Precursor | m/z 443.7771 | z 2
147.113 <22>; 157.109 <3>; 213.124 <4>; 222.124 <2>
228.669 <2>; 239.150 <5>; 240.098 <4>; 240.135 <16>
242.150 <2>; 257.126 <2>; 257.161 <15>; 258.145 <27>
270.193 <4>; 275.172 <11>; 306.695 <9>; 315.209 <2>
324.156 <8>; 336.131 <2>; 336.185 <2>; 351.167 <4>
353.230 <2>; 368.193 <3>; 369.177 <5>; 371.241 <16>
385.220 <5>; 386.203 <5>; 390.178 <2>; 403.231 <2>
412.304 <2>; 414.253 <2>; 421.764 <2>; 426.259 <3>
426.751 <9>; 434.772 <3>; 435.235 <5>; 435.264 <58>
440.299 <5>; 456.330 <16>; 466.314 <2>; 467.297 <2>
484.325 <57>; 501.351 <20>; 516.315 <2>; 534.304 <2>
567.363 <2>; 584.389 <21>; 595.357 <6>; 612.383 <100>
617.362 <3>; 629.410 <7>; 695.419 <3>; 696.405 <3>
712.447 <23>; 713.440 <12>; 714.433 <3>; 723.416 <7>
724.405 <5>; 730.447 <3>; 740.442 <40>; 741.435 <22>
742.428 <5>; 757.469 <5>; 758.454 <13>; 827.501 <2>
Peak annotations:
- 147.113: y1 +K
- 275.172: y2 +Q
- 403.231: y3 +Q
- 516.315: y4 +L
- 617.362: y5 +T
- 730.447: y6 +L
- 270.193: b2 +RL
- 371.241: b3 +T
- 484.325: b4 +L
- 612.383: b5 +Q
- 306.695: b5++
- 740.442: b6 +Q
- 257.161: y2-H2O
- 258.145: y2-NH3
- 385.220: y3-H2O
- 386.203: y3-NH3
- 353.230: b3-H2O
- 466.314: b4-H2O
- 467.297: b4-NH3
- 595.357: b5-NH3
- 723.416: b6-NH3
- 456.330: a4
- 584.389: a5
- 712.447: a6
- 434.772: parent-H2O++
- 435.264: parent-NH3++
- 242.150: int LQ
- 257.126: int QQ
Ranked matches:
  RLTLQQK (almost certain)
Formula: C38H71N13O11; Precursor mass error: +0.1 ppm; Observed mass: 885.540 Da; Residues the ladder does not order: none

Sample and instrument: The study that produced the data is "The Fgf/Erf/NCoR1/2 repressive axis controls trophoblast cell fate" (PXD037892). Sample organism: Mus musculus. Conditions of this sample: strain: TSGFP trophoblast stem cell line; material: trophoblast stem cells; genotype: Tbl1x-3xFlag overexpression; treatment: PD0325901; dose: 3 µM; extract: anti-FLAG co-immunoprecipitation of nuclear extract, on-bead digest; method: Orbitrap Fusion Lumos. Digestion: trypsin. Fragmentation technique: HCD.